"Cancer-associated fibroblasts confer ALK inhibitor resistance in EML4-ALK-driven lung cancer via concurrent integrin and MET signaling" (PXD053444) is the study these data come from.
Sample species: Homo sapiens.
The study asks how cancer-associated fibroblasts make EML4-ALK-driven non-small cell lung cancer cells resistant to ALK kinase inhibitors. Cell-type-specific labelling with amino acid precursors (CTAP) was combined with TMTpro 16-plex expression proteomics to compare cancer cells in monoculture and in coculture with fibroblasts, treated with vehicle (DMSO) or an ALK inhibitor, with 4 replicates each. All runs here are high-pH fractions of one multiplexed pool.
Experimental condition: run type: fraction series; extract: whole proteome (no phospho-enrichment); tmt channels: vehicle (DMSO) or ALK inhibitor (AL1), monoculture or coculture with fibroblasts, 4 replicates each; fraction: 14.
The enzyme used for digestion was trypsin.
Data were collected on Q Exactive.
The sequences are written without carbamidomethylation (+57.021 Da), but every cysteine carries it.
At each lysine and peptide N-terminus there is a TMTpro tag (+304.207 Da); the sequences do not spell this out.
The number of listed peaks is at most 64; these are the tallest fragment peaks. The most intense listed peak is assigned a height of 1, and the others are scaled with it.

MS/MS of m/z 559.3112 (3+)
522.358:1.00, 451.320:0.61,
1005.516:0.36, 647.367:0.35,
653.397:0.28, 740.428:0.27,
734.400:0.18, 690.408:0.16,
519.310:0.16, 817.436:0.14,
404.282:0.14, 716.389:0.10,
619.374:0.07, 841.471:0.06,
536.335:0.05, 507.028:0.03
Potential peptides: {"VDQSTTSMAK": "99%"}
Mods: only the fixed ones
Precursor mass error: +0.6 ppm
Intensity explained: 94%
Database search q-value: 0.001
Source protein: Inhibitor of nuclear factor kappa-B kinase-interacting protein (IKBIP, Q70UQ0)
Residues: 157-166
Species: Homo sapiens
Observed mass: 1674.912 Da
Matched peaks: 404.282 b1, 451.320 y1, 519.310 b2, 522.358 y2, 619.374 a3, 647.367 b3, 653.397 y3, 716.389 b4-18, 734.400 b4, 740.428 y4, 817.436 b5-18, 841.471 y5, 1005.516 b7-18